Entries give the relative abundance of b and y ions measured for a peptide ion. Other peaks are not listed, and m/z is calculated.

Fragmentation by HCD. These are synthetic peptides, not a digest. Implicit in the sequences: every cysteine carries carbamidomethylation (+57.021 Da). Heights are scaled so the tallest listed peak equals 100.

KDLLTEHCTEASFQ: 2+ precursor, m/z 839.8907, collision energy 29
147.076 100 y1
244.129 16 b2
294.145 63 y2
357.213 11 b3
381.177 10 y3
419.227 2 b7²⁺
452.214 6 y4
470.297 10 b4
499.242 3 b8²⁺
549.766 5 b9²⁺
614.287 25 b10²⁺
649.806 35 b11²⁺
693.322 40 b12²⁺
700.388 11 b6
766.856 30 b13²⁺
837.446 19 b7
842.335 2 y7
979.394 9 y8
997.477 8 b8
1098.525 6 b9
1108.436 4 y9
1209.484 8 y10
1227.567 12 b10
1298.604 20 b11
1322.568 3 y11
1385.637 16 b12
1435.652 3 y12
1532.705 4 b13

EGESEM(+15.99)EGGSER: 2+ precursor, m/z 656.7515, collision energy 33
175.119 22 y1
187.071 18 b2
304.162 11 y2
316.114 15 b3
391.161 7 y7²⁺
391.194 11 y3
448.215 22 y4
455.682 4 y8²⁺
499.198 12 y9²⁺
505.237 100 y5
634.279 70 y6
781.315 70 y7
910.357 25 y8
997.389 47 y9

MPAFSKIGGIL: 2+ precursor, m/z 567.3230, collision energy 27
132.102 6 y1
229.101 9 b2
245.186 2 y2
300.138 15 b3
445.234 1 b9²⁺
447.206 4 b4
472.313 1 y5
501.803 100 y10²⁺
534.238 1 b5
600.408 3 y6
662.333 1 b6
687.440 18 y7
775.417 3 b7
834.508 21 y8
889.460 3 b9
905.545 28 y9
1002.598 26 y10